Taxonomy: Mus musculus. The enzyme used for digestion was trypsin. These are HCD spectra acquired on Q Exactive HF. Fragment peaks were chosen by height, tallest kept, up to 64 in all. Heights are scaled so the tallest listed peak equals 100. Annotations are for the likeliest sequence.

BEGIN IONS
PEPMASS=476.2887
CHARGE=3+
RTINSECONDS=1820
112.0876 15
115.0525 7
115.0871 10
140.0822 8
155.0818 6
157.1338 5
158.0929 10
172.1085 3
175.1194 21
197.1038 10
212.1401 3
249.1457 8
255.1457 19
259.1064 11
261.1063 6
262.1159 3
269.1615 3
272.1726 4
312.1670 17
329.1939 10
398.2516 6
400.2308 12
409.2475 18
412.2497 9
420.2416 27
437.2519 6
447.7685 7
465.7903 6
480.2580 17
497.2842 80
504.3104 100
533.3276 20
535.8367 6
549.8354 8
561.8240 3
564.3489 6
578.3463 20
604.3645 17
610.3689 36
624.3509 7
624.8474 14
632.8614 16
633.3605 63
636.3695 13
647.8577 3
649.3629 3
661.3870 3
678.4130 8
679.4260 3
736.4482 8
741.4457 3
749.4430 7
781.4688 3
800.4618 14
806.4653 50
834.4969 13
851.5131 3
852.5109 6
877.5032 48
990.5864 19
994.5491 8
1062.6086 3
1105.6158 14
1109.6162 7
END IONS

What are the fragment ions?
immonium R-NH3 at 112.0876; int. GP at 155.0818; y1-NH3 at 158.0929; y1 at 175.1194; y5++ at 249.1457; y2-NH3 at 255.1457; y2 at 272.1726; y3-NH3 at 312.1670; y3 at 329.1939; int. LAGR at 398.2516; y4 at 400.2308; b5++ at 409.2475; y8++ at 412.2497; b1 at 420.2416; y9++ at 447.7685; b6++ at 465.7903; y5-NH3 at 480.2580; y5 at 497.2842; y10++ at 504.3104; b2 at 533.3276; b8++ at 549.8354; b9++ at 578.3463; b3 at 604.3645; y6 at 610.3689; b4 at 661.3870; y7-NH3 at 749.4430; b5-NH3 at 800.4618; y8-NH3 at 806.4653; y9-NH3 at 877.5032; y10-NH3 at 990.5864

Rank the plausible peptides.
(tmtpro)-DLAGRLPAGPR (prob. 99%)